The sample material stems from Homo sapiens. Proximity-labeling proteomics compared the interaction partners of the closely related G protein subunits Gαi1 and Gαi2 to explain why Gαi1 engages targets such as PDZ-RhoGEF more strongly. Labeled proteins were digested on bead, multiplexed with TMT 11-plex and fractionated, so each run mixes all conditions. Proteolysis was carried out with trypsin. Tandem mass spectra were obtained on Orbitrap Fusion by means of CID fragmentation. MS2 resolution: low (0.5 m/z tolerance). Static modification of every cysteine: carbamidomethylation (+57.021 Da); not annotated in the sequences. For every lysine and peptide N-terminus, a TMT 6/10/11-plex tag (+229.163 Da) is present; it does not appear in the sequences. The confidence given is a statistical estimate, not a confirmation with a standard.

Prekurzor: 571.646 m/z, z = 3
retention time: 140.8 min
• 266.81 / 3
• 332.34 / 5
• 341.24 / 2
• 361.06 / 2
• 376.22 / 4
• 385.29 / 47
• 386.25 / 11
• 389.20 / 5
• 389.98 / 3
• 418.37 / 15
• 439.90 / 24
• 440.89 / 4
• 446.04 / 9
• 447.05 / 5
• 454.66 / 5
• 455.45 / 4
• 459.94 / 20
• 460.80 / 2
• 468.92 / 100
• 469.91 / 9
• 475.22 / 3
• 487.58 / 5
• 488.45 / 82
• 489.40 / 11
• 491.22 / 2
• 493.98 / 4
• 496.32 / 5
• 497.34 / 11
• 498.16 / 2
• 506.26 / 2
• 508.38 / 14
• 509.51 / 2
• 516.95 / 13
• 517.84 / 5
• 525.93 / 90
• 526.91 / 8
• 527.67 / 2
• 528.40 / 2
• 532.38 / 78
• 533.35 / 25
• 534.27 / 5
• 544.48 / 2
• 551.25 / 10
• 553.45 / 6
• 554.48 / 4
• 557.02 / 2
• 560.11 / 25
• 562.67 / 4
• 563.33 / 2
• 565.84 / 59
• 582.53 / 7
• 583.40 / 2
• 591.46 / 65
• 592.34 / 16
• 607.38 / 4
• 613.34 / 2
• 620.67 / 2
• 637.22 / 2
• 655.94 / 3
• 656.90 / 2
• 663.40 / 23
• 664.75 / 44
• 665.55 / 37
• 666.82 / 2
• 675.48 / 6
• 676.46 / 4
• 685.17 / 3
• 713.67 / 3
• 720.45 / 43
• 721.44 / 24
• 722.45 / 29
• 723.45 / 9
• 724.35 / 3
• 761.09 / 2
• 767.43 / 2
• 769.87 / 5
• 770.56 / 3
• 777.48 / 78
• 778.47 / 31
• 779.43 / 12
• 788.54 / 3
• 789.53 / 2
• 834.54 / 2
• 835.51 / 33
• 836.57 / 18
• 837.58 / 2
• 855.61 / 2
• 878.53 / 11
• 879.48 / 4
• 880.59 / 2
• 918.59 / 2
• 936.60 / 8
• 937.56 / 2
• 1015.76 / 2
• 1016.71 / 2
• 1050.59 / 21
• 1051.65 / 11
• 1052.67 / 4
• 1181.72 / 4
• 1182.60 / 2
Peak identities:
385.29 y3+
532.38 y4+
663.40 y5+
720.45 y6+
777.48 y7+
389.20 y7++
878.53 y8+
439.90 y8++
496.32 y9++
607.38 b3+
722.45 b4+
835.51 b5+
418.37 b5++
936.60 b6+
468.92 b6++
497.34 b7++
1050.59 b8+
525.93 b8++
1181.72 b9+
591.46 b9++
664.75 b10++
459.94 b6-H2O++
488.45 b7-H2O++
516.95 b8-H2O++
565.84 prec-H2O+++
386.25 y3+ isotope
533.35 y4+ isotope
721.44 y6+ isotope
723.45 b4+ isotope
778.47 y7+ isotope
836.57 b5+ isotope
879.48 y8+ isotope
937.56 b6+ isotope
1051.65 b8+ isotope
1182.60 b9+ isotope
Matches:
* YTLDLTGGMFPLR	very strong, 99%
PTMs: only the fixed ones
Formula: C76[13C]4H126N17[15N]O21S
Theoretical neutral mass: 1711.9170 Da
Share of listed intensity explained: 77%
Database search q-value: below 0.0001
Source protein: Protein ELYS (AHCTF1, Q8WYP5)
Residues: 331-343
Organism: Homo sapiens
Measured neutral mass: 1711.916 Da
Stretches of unproven order: Y1-L3, P11-R13